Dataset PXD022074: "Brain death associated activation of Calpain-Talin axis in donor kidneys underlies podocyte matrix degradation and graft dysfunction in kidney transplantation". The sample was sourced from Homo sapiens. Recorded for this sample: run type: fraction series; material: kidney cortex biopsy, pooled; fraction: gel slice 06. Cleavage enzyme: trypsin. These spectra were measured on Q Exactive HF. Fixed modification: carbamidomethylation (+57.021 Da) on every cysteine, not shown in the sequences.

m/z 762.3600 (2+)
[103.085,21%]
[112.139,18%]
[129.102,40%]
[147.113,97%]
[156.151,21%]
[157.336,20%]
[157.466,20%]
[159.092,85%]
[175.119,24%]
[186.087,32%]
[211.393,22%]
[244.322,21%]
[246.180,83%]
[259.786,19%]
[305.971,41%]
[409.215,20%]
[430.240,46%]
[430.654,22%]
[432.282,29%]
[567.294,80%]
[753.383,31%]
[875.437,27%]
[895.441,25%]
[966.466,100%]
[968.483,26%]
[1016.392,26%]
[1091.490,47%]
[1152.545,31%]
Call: GQWWAAQEHPSAR
Posterior probability: 99%
Modifications: none; Calculated monoisotopic mass: 1522.7066 Da; Precursor error: -0.7 ppm; Species: Homo sapiens
Peak labels:
[103.085,21%] <?>
[112.139,18%] <?>
[129.102,40%] <?>
[147.113,97%] <?>
[156.151,21%] <?>
[157.336,20%] <?>
[157.466,20%] <?>
[159.092,85%] <W immonium>
[175.119,24%] <y1>
[186.087,32%] <b2>
[211.393,22%] <?>
[244.322,21%] <?>
[246.180,83%] <?>
[259.786,19%] <?>
[305.971,41%] <?>
[409.215,20%] <?>
[430.240,46%] <y4>
[430.654,22%] <?>
[432.282,29%] <?>
[567.294,80%] <y5>
[753.383,31%] <?>
[875.437,27%] <?>
[895.441,25%] <y8>
[966.466,100%] <y9>
[968.483,26%] <?>
[1016.392,26%] <?>
[1091.490,47%] <?>
[1152.545,31%] <y10>